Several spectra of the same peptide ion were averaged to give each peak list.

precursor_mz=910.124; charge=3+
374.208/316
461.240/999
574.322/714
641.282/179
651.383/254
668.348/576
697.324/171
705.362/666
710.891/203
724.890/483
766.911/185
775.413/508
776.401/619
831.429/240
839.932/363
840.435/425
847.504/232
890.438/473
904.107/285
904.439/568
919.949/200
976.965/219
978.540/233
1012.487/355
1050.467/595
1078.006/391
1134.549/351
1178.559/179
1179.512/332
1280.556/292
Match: IRPGINPVMIDELTEC[+57.0215]NAMLSAQR (0.99)
PTMs: carbamidomethylation on C16; Chemical formula: C114H194N34O37S3; Matched intensity: 92%; Order taken from the database: I1-N6, P7-V8, I10-E12, A22-R24
Marked peaks: y3+ = 374.208, y4+ = 461.240, y5+ = 574.322, b6+ = 651.383, b12++ = 668.348, y12++ = 697.324, y6+ = 705.362, b13++ = 724.890, b14++ = 775.413, y7+ = 776.401, b15++ = 839.932, b15++ isotope = 840.435, b8+ = 847.504, y8+ = 890.438, parent-H2O+++ = 904.107, parent-NH3+++ = 904.439, b16++ = 919.949, b17++ = 976.965, b9+ = 978.540, b18++ = 1012.487, y9+ = 1050.467, b19++ = 1078.006, b20++ = 1134.549, y10+ = 1179.512, y11+ = 1280.556

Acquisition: Organism(s): Zea mays. The fragmentation method was CID.